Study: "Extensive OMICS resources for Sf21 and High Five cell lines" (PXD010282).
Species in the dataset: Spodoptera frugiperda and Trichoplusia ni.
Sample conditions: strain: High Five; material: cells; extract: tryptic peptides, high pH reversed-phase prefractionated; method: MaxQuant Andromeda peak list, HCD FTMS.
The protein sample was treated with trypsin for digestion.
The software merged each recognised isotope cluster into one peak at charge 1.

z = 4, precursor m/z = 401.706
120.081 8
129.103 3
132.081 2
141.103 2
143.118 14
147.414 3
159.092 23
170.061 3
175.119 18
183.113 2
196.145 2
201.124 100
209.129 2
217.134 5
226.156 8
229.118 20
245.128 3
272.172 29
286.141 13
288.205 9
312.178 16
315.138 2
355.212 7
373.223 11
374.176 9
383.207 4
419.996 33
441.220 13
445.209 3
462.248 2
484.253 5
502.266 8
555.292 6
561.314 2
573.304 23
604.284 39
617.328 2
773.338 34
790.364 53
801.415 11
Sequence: KPFEAAGIWYEHR (prob. 99%)
Mods: none
Monoisotopic mass: 1602.7943 Da
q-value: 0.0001
Neutral mass: 1602.795 Da
Annotation:
120.081 8 imm F
129.103 3 none
132.081 2 none
141.103 2 none
143.118 14 none
147.414 3 none
159.092 23 imm W
170.061 3 none
175.119 18 y1
183.113 2 none
196.145 2 none
201.124 100 none
209.129 2 b2-NH3
217.134 5 PF-CO internal
226.156 8 b2
229.118 20 none
245.128 3 PF internal
272.172 29 none
286.141 13 none
288.205 9 none
312.178 16 y2
315.138 2 none
355.212 7 b3-H2O
373.223 11 b3
374.176 9 none
383.207 4 none
419.996 33 none
441.220 13 y3
445.209 3 PFEA internal
462.248 2 none
484.253 5 b4-H2O
502.266 8 b4
555.292 6 b5-H2O
561.314 2 none
573.304 23 b5
604.284 39 y4
617.328 2 none
773.338 34 y5-NH3
790.364 53 y5
801.415 11 none